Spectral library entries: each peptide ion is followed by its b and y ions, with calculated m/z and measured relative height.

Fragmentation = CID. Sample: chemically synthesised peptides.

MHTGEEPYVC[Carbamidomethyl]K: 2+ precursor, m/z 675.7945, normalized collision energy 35
269.107(54) "b2"
307.143(11) "y2"
343.134(1) "b6++"
370.154(11) "b3"
391.661(1) "b7++"
398.189(1) "y6++"
406.212(4) "y3"
427.176(1) "b4"
462.710(1) "y7++"
473.192(1) "b8++"
491.221(1) "y8++"
522.726(1) "b9++"
541.745(1) "y9++"
556.218(7) "b5"
569.275(1) "y4"
602.742(2) "b10++"
610.274(28) "y10++"
666.328(14) "y5"
685.261(8) "b6"
782.314(1) "b7"
795.371(12) "y6"
924.413(5) "y7"
945.377(5) "b8"
981.435(45) "y8"
1044.446(16) "b9"
1082.482(100) "y9"
1204.476(6) "b10"
1219.541(2) "y10"

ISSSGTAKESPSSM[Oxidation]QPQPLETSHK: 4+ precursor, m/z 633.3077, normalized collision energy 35
186.106(1) "y3++"
201.103(8) "y5+++"
201.123(8) "b2"
238.798(1) "y6+++"
271.148(1) "y7+++"
284.172(1) "y2"
288.155(1) "b3"
301.151(1) "y5++"
346.186(1) "y9+++"
371.204(2) "y3"
375.187(3) "b4"
406.219(12) "y7++"
431.219(2) "b9++"
432.209(1) "b5"
437.884(2) "y11+++"
466.894(2) "y12+++"
470.248(2) "y8++"
472.251(4) "y4"
474.735(8) "b10++"
495.905(8) "y13+++"
523.262(5) "b11++"
533.257(3) "b6"
557.267(6) "y15+++"
566.778(6) "b12++"
600.281(4) "y16+++"
604.294(6) "b7"
610.294(4) "b13++"
656.322(5) "y11++"
666.658(7) "y18+++"
683.811(4) "b14++"
700.341(11) "y19+++"
714.378(4) "y6"
732.389(2) "b8"
743.354(7) "y13++"
748.358(37) "y21+++"
791.880(29) "y14++"
795.373(6) "b23+++"
796.367(3) "b16++"
806.380(100) "y23+++"
811.431(41) "y7"
835.396(7) "y15++"
860.396(8) "b17++"
861.431(4) "b9"
939.489(1) "y8"
948.463(6) "b10"
963.965(1) "y17++"
965.465(2) "b19++"
1029.986(1) "b20++"
1036.542(6) "y9"
1078.518(1) "y20++"
1080.510(1) "b21++"
1132.548(1) "b12"
1164.601(1) "y10"
1165.550(1) "y22++"
1209.066(1) "y23++"
1366.615(1) "b14"
1398.668(1) "y12"

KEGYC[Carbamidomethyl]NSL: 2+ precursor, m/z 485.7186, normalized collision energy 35
132.102(1) "y1"
219.134(22) "y2"
258.145(12) "b2"
315.166(16) "b3"
319.634(1) "b5++"
333.177(16) "y3"
376.655(3) "b6++"
420.171(100) "b7++"
478.230(53) "b4"
493.208(29) "y4"
638.260(55) "b5"
656.271(9) "y5"
713.292(18) "y6"
752.303(49) "b6"
839.335(98) "b7"
842.335(9) "y7"

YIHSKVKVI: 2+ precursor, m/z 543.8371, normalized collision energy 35
231.170(7) "y2"
251.126(1) "b4++"
277.155(5) "b2"
293.718(1) "y5++"
315.174(1) "b5++"
337.234(1) "y6++"
359.265(4) "y3"
405.763(88) "y7++"
414.214(19) "b3"
428.756(18) "b7++"
458.334(3) "y4"
462.305(6) "y8++"
478.290(100) "b8++"
501.246(3) "b4"
586.429(5) "y5"
629.341(4) "b5"
673.461(19) "y6"
728.409(8) "b6"
810.520(20) "y7"
856.504(12) "b7"
923.604(1) "y8"
955.572(1) "b8"

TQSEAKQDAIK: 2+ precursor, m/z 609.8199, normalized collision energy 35
230.114(20) "b2"
260.197(7) "y2"
287.663(2) "y5++"
317.146(6) "b3"
323.164(1) "b6++"
331.234(21) "y3"
387.193(9) "b7++"
387.229(9) "y7++"
446.188(17) "b4"
446.261(17) "y4"
480.225(10) "b9++"
495.267(56) "y9++"
517.225(21) "b5"
559.296(17) "y10++"
574.320(39) "y5"
645.320(9) "b6"
702.414(21) "y6"
773.379(41) "b7"
773.452(41) "y7"
888.406(35) "b8"
902.494(19) "y8"
959.443(22) "b9"
989.526(100) "y9"
1072.527(41) "b10"
1117.585(1) "y10"

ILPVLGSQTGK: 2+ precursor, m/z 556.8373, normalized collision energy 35
204.134(1) "y2"
227.175(6) "b2"
305.182(1) "y3"
324.228(1) "b3"
395.227(1) "y8++"
423.297(2) "b4"
433.241(1) "y4"
443.753(100) "y9++"
500.295(1) "y10++"
520.273(2) "y5"
536.381(10) "b5"
577.294(12) "y6"
593.402(2) "b6"
680.434(1) "b7"
690.378(4) "y7"
789.446(1) "y8"
808.493(2) "b8"
886.499(30) "y9"
909.540(1) "b9"
966.562(1) "b10"
999.583(1) "y10"

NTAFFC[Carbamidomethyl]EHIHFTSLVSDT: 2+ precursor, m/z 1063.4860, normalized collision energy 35
322.124(1) "y3"
421.193(5) "y4"
434.203(2) "b4"
534.277(3) "y5"
560.288(2) "y10++"
560.748(1) "b9++"
581.272(2) "b5"
621.309(4) "y6"
629.277(5) "b10++"
693.338(1) "y12++"
702.811(7) "b11++"
722.357(4) "y7"
741.302(4) "b6"
753.335(15) "b12++"
773.354(4) "y13++"
796.851(16) "b13++"
846.888(9) "y14++"
853.393(67) "b14++"
869.425(10) "y8"
870.345(6) "b7"
902.927(100) "b15++"
920.422(16) "y15++"
946.443(37) "b16++"
955.941(9) "y16++"
1006.465(20) "y17++"
1006.484(20) "y9"
1007.404(21) "b8"
1119.568(8) "y10"
1120.488(25) "b9"
1256.627(13) "y11"
1257.547(34) "b10"
1385.670(4) "y12"
1404.615(27) "b11"
1505.663(16) "b12"
1545.700(11) "y13"
1592.695(5) "b13"
1692.769(11) "y14"
1705.779(6) "b14"
1804.848(2) "b15"
1839.837(4) "y15"
1910.874(1) "y16"

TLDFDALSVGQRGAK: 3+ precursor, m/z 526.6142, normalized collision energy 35
215.139(5) "b2"
216.140(1) "y4++"
218.150(1) "y2"
275.171(1) "y3"
280.169(1) "y5++"
330.166(1) "b3"
358.214(1) "y7++"
401.730(1) "y8++"
458.272(1) "y9++"
477.234(1) "b4"
493.791(1) "y10++"
551.304(1) "y11++"
592.261(1) "b5"
616.353(1) "y6"
624.838(7) "y12++"
652.336(1) "b12++"
663.298(1) "b6"
682.352(100) "y13++"
715.421(1) "y7"
716.365(1) "b14++"
738.894(3) "y14++"
776.383(1) "b7"
863.415(1) "b8"
915.537(1) "y9"
962.483(1) "b9"
986.574(1) "y10"

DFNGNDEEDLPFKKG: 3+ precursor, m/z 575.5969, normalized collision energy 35
204.134(1) "y2"
240.152(1) "y4++"
263.103(8) "b2"
288.679(1) "y5++"
332.229(1) "y3"
345.221(3) "y6++"
377.146(2) "b3"
402.734(1) "y7++"
434.167(1) "b4"
467.256(3) "y8++"
479.298(1) "y4"
531.777(7) "y9++"
548.210(49) "b5"
576.350(1) "y5"
589.290(3) "y10++"
646.312(5) "y11++"
663.237(1) "b6"
674.823(32) "y12++"
689.434(2) "y6"
731.844(100) "y13++"
761.328(2) "b13++"
792.279(1) "b7"
804.461(1) "y7"
805.378(1) "y14++"
825.376(1) "b14++"
921.322(1) "b8"
933.504(1) "y8"
1036.349(1) "b9"
1062.547(1) "y9"
1149.433(1) "b10"

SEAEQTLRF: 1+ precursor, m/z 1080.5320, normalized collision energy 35
322.187(1) "y2"
417.162(2) "b4"
435.271(3) "y3"
536.319(3) "y4"
545.220(3) "b5"
646.268(9) "b6"
664.378(36) "y5"
759.352(3) "b7"
793.420(2) "y6"
864.457(100) "y7"
915.453(30) "b8"
993.500(1) "y8"

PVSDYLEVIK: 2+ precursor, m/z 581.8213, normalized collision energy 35
197.128(11) "b2"
260.197(2) "y2"
284.160(3) "b3"
301.200(1) "y5++"
359.265(3) "y3"
399.187(7) "b4"
483.761(1) "y8++"
488.308(3) "y4"
533.295(1) "y9++"
562.251(2) "b5"
601.392(5) "y5"
675.335(3) "b6"
764.455(10) "y6"
804.377(3) "b7"
879.482(6) "y7"
903.446(4) "b8"
966.514(100) "y8"
1016.530(5) "b9"
1065.583(7) "y9"